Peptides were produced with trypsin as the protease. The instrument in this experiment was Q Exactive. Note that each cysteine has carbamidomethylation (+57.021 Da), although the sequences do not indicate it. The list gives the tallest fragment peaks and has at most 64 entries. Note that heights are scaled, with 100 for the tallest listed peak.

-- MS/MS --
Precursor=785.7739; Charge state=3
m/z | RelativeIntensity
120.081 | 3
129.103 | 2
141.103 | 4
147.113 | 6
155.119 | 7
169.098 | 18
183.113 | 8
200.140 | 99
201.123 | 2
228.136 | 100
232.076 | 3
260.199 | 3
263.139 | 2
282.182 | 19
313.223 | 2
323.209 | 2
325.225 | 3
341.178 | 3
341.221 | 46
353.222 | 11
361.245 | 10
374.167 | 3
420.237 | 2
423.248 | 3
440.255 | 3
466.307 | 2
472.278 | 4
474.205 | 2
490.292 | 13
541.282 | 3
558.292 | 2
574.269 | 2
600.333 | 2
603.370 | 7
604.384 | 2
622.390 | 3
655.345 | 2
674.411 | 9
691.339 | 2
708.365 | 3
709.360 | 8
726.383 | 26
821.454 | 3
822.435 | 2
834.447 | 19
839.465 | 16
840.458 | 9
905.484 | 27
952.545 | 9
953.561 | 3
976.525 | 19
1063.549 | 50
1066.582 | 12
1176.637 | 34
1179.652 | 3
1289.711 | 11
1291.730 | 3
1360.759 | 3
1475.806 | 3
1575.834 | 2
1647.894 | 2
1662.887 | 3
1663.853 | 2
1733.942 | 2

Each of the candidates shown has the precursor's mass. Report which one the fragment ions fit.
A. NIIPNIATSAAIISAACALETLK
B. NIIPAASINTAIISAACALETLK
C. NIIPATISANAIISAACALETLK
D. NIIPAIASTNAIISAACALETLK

NIIPAIASTNAIISAACALETLK (D).

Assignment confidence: almost certain, 99%
Interpreted peaks:
b2 228.136
a2 200.140
y10 1063.549
b3 341.221
y11 1176.637
y8 905.484
int(IPA) 282.182
y9 976.525
y7 834.447
int(PA) 169.098
y4 490.292
b11 1066.582
int(PAIA) 353.222
y12 1289.711
y3 361.245
y6 674.411
int(IS-H2O) 183.113
y5 603.370
y1 147.113
y4-H2O 472.278
int(PA-CO) 141.103
b6 622.390
int(AC) 232.076
int(ASTN) 374.167
y16 1662.887
int(PAIAS) 440.255
y2 260.199
y13 1360.759
y15 1575.834
y17 1733.942
int(CALE) 474.205
y1-H2O 129.103
a3 313.223
int(IS) 201.123
b6-H2O 604.384
b3-H2O 323.209